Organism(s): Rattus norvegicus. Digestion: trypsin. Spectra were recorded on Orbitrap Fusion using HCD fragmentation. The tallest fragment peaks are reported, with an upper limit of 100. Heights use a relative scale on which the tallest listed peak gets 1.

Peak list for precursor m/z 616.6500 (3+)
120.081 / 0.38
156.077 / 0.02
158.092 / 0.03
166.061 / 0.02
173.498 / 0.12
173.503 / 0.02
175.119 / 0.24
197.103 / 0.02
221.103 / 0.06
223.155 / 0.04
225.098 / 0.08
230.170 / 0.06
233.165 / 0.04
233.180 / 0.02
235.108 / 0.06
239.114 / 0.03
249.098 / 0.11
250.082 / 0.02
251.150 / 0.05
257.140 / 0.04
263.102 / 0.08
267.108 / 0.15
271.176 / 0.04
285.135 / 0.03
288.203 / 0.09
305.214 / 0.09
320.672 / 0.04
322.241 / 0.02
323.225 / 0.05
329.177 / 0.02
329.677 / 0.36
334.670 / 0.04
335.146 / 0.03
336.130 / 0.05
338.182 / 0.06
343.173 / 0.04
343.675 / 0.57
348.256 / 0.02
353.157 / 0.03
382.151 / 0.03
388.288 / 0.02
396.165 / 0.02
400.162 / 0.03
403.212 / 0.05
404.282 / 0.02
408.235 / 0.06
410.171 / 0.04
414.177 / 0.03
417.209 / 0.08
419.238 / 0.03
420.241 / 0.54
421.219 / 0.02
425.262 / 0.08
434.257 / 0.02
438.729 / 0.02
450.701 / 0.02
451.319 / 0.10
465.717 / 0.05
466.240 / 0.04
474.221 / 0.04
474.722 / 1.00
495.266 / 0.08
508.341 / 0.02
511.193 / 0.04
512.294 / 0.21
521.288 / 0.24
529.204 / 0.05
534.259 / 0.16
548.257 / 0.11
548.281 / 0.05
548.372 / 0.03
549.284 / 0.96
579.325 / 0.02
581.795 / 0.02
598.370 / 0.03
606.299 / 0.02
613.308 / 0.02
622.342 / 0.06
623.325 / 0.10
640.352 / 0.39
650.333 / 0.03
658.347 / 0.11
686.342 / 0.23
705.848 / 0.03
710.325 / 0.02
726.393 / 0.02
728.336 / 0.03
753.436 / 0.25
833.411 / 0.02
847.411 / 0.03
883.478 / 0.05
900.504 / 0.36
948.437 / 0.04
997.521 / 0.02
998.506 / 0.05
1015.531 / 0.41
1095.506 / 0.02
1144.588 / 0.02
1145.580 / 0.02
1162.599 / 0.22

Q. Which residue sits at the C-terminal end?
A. R, arginine.

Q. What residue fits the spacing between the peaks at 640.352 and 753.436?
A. The peaks are 113.084 apart, matching leucine or isoleucine (L/I) with residue mass 113.084.

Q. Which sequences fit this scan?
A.
* [TMTpro]-DEHFDFIQSHIR | 99%

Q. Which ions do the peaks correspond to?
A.
120.081  immonium F
158.092  y1-17
175.119  y1
197.103  int. SH-28
223.155  int. HI-28
225.098  int. SH
235.108  int. FD-28
239.114  int. EH-28
249.098  int. EH-18
251.150  int. HI
257.140  int. HF-28
263.102  int. FD
267.108  int. EH
271.176  y2-17
285.135  int. HF
288.203  y2
305.214  intact tag
334.670  b3-18^2+
335.146  int. QSH-18
338.182  int. SHI
343.675  b3^2+
353.157  int. QSH
396.165  int. EHF-18
400.162  int. HFD
408.235  y3-17
410.171  int. FDF
414.177  int. EHF
417.209  b4^2+
420.241  b1
425.262  y3
465.717  b5-18^2+
466.240  int. IQSH
474.722  b5^2+
495.266  y4-17
512.294  y4
521.288  a2
529.204  int. EHFD
548.257  b6^2+
549.284  b2
622.342  y5-18
623.325  y5-17
640.352  y5
650.333  y10^2+
658.347  a3
686.342  b3
705.848  y11-18^2+
753.436  y6
833.411  b4
883.478  y7-17
900.504  y7
948.437  b5
997.521  y8-18
998.506  y8-17
1015.531  y8
1095.506  b6
1144.588  y9-18
1145.580  y9-17
1162.599  y9

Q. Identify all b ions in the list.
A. b1, b2, b3, b4, b5 and b6.

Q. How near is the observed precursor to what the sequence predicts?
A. The calculated m/z comes out at 616.6502, for an error of -0.3 ppm.

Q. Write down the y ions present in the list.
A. y1, y2, y3, y4, y5, y6, y7, y8, y9 and y10.

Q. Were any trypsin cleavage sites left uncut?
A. Count: 0.